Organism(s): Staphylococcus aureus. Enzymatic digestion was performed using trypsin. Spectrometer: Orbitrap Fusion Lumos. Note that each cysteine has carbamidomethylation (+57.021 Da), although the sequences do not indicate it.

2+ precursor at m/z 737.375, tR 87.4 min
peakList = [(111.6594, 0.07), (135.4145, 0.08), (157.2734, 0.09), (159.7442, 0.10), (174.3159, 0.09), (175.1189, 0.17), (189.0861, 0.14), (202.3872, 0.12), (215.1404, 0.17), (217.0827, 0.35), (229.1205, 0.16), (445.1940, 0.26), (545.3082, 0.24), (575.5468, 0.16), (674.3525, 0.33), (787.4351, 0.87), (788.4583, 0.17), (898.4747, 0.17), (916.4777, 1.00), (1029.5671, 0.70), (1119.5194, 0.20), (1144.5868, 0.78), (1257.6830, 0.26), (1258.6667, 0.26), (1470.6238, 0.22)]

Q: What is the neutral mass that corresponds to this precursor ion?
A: The neutral mass is 1472.735 Da, from (m/z − 1.00728) × 2.

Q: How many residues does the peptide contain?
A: Residue count: 12.

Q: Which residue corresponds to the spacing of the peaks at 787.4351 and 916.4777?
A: The residue mass of glutamate (E) is 129.0426, which matches the gap of 129.0426.

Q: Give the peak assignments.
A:
- 175.12: y1 +R
- 545.31: y4 +QEL
- 674.35: y5 +E
- 787.44: y6 +I
- 916.48: y7 +E
- 1029.57: y8 +L
- 1144.59: y9 +D
- 1257.68: y10 +L
- 217.08: b2 +TD
- 445.19: b4 +LD
- 898.47: y7-18
- 189.09: a2
- 229.12: DL internal

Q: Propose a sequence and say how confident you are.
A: TDLDLEIEQELR (almost certain)

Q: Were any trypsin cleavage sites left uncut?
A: Zero missed sites.

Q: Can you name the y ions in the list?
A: y1, y4, y5, y6, y7, y8, y9 and y10.